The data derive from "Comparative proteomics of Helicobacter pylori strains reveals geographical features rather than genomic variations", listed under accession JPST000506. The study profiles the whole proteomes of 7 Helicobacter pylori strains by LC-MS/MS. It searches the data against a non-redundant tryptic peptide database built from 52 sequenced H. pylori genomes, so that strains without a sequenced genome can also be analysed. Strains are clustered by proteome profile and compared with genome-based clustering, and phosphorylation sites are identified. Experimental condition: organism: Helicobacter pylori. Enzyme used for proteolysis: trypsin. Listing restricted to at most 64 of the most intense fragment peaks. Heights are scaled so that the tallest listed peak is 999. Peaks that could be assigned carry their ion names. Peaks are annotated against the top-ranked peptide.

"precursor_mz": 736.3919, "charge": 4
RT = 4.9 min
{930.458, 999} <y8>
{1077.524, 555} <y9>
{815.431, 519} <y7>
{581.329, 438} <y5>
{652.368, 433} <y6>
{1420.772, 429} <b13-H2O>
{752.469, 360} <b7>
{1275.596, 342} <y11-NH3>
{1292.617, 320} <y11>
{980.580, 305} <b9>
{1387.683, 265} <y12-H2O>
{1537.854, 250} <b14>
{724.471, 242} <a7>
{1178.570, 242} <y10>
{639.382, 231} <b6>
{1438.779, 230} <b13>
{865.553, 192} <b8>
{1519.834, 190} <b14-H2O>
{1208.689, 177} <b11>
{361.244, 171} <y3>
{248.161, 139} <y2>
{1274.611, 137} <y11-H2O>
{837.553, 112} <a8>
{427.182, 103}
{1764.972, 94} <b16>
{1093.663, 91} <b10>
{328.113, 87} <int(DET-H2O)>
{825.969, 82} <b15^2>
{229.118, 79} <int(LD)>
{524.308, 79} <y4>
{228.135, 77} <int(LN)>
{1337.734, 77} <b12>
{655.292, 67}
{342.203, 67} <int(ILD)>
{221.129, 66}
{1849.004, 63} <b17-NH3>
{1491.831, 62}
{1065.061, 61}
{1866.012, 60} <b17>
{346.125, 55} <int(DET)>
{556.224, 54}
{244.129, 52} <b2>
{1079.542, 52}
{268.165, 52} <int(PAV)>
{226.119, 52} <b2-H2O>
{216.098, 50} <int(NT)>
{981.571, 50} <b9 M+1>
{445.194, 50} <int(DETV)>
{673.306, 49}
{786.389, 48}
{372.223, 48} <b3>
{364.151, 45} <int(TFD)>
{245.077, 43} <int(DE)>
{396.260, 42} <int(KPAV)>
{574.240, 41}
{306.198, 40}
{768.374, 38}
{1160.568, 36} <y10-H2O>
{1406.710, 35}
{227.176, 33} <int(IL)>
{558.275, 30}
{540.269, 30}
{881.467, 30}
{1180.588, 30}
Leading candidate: DKKPAVILDLDETVLNTFDYAGYLTK (prob. 99%)
Theoretical neutral mass: 2941.5325 Da
Precursor mass error: +2.1 ppm
Bonds covered: 21 of 25
Observed mass: 2941.538 Da
Residues whose order the peaks leave open: D1-K2, P4-V6, T25-K26